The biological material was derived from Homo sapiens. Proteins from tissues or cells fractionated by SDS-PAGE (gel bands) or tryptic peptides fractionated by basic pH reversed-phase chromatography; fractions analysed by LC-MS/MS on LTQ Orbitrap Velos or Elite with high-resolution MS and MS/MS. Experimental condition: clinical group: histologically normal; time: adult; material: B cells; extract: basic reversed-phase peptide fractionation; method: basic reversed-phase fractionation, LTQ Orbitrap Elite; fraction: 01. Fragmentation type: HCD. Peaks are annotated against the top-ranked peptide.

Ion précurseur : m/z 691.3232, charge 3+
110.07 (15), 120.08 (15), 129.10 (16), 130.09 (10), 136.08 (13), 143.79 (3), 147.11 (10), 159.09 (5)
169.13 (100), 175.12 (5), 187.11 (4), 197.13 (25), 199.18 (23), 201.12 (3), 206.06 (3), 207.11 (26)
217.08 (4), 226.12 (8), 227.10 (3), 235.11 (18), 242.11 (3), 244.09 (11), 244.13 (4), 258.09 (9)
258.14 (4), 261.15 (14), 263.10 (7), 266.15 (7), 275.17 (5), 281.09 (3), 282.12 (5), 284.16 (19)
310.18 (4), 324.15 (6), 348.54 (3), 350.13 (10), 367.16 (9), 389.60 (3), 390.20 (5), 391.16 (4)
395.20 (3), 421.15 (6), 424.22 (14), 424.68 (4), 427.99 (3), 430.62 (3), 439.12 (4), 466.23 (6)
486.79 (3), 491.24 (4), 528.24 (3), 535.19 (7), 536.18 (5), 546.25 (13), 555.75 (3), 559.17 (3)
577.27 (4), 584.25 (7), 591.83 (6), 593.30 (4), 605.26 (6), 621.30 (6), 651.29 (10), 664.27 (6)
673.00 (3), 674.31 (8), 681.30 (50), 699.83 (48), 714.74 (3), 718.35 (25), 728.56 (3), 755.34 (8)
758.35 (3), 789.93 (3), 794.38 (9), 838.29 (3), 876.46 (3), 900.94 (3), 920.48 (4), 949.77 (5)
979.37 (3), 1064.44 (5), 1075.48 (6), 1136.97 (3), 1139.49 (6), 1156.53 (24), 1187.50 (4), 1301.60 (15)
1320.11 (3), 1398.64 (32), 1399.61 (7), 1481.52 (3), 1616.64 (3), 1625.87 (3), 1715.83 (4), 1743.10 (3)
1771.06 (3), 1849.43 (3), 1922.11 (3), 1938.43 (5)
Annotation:
ion	m/z
a2	169.13
y5	681.30
y12^2	699.83
y12	1398.64
internal SF-CO	207.11
b2	197.13
b3	284.16
internal SF	235.11
y1-H2O	129.10
imm. F	120.08
imm. H	110.07
y11	1301.60
y2	261.15
y3	424.22
b5	546.25
imm. Y	136.08
internal DQ	244.09
internal SFD	350.13
y1-NH3	130.09
y1	147.11
y11^2	651.29
internal PC[Carbamidomethyl]	258.09
y6	794.38
y13-NH3^2	755.34
b6	674.31
internal QP	226.12
internal PC[Carbamidomethyl]YN	535.19
internal FD	263.10
b3-H2O	266.15
y4	584.25
internal PC[Carbamidomethyl]Y	421.15
internal PPEGSH	605.26
y7^2	466.23
y5-NH3	664.27
internal PEGSHL	621.30
internal PPE	324.15
internal GSH	282.12
y2-NH3	244.13
internal VS	187.11
internal FDQ	391.16
internal PE	227.10
b5-H2O	528.24
internal GSHL	395.20
Hits:
  PVSFDQPPEGSHLPC[Carbamidomethyl]YNK | confident, 99%
Modifications: carbamidomethylation on C15
Molecular formula: C92H134N24O29S
Error: +0.4 ppm
Backbone bonds with an ion: 12 of 17